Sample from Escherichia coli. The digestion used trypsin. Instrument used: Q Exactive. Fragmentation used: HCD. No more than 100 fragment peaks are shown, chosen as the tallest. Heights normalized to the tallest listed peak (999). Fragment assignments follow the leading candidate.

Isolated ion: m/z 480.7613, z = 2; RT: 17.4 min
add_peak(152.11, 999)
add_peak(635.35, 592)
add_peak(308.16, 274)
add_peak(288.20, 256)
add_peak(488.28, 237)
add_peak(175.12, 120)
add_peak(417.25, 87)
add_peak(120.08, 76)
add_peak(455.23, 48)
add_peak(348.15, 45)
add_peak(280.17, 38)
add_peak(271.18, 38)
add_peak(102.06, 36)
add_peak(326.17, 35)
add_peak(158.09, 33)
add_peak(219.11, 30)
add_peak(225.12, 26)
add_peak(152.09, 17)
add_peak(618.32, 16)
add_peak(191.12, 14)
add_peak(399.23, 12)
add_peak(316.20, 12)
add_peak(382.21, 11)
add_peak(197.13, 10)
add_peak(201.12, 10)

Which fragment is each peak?
175.12  y1
288.20  y2
417.25  y3
488.28  y4
635.35  y5
326.17  b2
158.09  y1-NH3
271.18  y2-NH3
399.23  y3-H2O
618.32  y5-NH3
308.16  b2-H2O
455.23  b3-H2O
102.06  a1
191.12  internal FA-CO
219.11  internal FA
348.15  internal FAE
120.08  F immonium

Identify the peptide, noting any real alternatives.
EK(+68.03)FAELR (99%)

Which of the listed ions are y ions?
y1, y2, y3, y4 and y5.

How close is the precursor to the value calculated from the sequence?
Computed m/z 480.7611, giving +0.4 ppm error.

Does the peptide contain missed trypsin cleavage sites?
Zero missed sites.

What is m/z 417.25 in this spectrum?
You are looking at y3 at m/z 417.25, which corresponds to the last 3 residues (ELR), charge 1+.